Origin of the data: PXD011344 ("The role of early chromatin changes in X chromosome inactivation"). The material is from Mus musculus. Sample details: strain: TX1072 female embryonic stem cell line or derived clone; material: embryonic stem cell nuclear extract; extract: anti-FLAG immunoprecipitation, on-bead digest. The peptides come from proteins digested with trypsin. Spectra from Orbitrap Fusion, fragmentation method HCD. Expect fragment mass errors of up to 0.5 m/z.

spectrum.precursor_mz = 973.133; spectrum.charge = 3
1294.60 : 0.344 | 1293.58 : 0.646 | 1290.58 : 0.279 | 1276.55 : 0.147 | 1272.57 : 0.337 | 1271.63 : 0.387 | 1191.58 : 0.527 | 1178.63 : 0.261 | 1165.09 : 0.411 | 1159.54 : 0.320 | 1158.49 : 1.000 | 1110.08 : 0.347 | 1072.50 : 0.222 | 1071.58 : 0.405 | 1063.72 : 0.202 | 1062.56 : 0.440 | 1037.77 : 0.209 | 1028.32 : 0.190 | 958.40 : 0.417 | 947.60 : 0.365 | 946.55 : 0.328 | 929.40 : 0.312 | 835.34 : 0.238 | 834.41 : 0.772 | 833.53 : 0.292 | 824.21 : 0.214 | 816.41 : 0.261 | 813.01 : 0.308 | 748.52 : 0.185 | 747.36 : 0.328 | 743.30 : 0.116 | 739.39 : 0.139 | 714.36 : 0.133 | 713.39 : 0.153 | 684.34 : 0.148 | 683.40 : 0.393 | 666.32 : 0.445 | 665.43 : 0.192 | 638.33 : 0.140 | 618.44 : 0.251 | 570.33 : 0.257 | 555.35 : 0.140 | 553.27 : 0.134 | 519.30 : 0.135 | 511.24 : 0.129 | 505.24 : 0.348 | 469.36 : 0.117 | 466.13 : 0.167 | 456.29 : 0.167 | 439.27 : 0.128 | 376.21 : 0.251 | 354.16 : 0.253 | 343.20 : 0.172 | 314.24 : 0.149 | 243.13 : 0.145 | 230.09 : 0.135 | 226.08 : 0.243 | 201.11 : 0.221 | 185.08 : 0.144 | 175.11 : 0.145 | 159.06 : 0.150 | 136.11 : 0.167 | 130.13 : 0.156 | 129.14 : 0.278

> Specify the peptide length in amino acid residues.
It has 25 residues.

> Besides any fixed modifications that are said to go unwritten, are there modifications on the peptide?
No modifications to list.

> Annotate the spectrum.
{"y1-H2O": 129.14, "immonium Y": 136.11, "b4++": 243.13, "a3": 343.20, "b3-NH3": 354.16, "a4": 456.29, "y4": 466.13, "b5": 555.35, "y6": 714.36, "y14++": 813.01, "b7-NH3": 816.41, "b14++": 824.21, "b7": 833.53, "b8": 946.55, "y8": 958.40, "y9": 1071.58, "y9 13C": 1072.50, "y10": 1158.49, "y10 13C": 1159.54, "b10": 1178.63, "y11": 1271.63, "y11 13C": 1272.57, "b11-NH3": 1276.55, "b11": 1293.58, "b11 13C": 1294.60}

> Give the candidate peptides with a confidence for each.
{"KLELADYLCEDPQQLSLEDTFSTMK": "99%"}